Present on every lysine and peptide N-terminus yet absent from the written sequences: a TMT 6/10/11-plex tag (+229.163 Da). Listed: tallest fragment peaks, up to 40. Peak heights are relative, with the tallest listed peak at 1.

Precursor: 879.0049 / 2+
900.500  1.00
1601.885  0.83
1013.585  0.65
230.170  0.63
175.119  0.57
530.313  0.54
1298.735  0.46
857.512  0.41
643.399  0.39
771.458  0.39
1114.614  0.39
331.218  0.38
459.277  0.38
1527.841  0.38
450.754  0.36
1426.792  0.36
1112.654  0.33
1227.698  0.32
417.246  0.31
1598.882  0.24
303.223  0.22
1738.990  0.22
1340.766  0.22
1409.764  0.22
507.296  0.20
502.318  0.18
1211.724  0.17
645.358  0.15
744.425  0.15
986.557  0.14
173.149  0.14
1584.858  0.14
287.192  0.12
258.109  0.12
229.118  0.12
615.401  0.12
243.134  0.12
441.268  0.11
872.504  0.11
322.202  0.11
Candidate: TQALQELVVELER [very high, 99%]
Chemical formula: C74[13C]4H134N19[15N]O25 | Calculated monoisotopic mass: 1755.9934 Da | Precursor mass error: +1.1 ppm | Share of listed intensity explained: 78% | Neutral mass: 1755.995 Da
Identified fragments:
900.500 → b6+
1013.585 → b7+
230.170 → tag ion
175.119 → y1+
530.313 → b3+
1298.735 → y11+
857.512 → y7+
643.399 → b4+
771.458 → b5+
1114.614 → y9+
331.218 → b1+
459.277 → b2+
1426.792 → y12+
1112.654 → b8+
1227.698 → y10+
417.246 → y3+
303.223 → a1+
1340.766 → b10+
1409.764 → y12-NH3+
502.318 → a3+
1211.724 → b9+
645.358 → y5+
744.425 → y6+
986.557 → y8+
258.109 → internal-QE
229.118 → internal-VE
615.401 → a4+
243.134 → internal-EL
441.268 → b2-H2O+
872.504 → a6+

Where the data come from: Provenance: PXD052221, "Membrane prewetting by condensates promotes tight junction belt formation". The sample material stems from Canis lupus familiaris. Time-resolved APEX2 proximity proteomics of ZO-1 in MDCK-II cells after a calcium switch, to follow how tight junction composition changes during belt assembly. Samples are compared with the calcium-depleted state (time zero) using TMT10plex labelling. Conditions of this sample: strain: MDCK-II. The digesting enzyme was trypsin. Instrument: Orbitrap Fusion Lumos.